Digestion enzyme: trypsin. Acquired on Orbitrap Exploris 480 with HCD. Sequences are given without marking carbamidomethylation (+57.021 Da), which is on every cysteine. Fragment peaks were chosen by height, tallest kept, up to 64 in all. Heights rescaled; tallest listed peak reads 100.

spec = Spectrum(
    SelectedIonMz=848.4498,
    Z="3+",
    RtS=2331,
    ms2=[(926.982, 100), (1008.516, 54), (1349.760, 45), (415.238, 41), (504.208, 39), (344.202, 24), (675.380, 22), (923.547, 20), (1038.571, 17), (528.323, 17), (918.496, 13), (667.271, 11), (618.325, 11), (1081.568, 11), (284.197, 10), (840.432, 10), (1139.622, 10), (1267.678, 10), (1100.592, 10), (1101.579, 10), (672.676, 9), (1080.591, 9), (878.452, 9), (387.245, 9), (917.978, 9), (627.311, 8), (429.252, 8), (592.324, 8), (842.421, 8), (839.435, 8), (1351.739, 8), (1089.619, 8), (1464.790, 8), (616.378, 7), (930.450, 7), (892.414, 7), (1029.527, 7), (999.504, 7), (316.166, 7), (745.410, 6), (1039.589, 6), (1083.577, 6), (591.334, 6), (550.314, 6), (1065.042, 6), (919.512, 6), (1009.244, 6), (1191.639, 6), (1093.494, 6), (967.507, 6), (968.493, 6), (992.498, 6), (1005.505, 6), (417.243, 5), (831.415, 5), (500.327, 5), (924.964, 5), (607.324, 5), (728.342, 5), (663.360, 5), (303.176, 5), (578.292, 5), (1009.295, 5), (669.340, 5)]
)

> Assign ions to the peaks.
y17(2+) (926.982) | y18(2+) (1008.516) | y12 (1349.760) | b4 (415.238) | int. PGSFD (504.208) | b3 (344.202) | y12(2+) (675.380) | y8 (923.547) | y9 (1038.571) | b5 (528.323) | int. LVA (284.197) | y10 (1139.622) | y20(2+) (1100.592) | y16(2+) (878.452) | a4 (387.245) | y17-H2O(2+) (917.978) | y13 (1464.790) | y5 (616.378) | b19-NH3(2+) (999.504) | y19(2+) (1065.042) | a5 (500.327) | y2 (303.176)

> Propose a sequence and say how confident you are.
MLVAIYPGSFDPLTN[Deamidated]GHLSLIQR - confident, 99%

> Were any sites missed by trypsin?
Zero missed sites.

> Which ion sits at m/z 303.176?
The peak at m/z 303.176 is y2: the last 2 residues (QR), charge 1+.

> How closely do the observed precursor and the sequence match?
The error is +0.9 ppm, given a calculated m/z of 848.4491.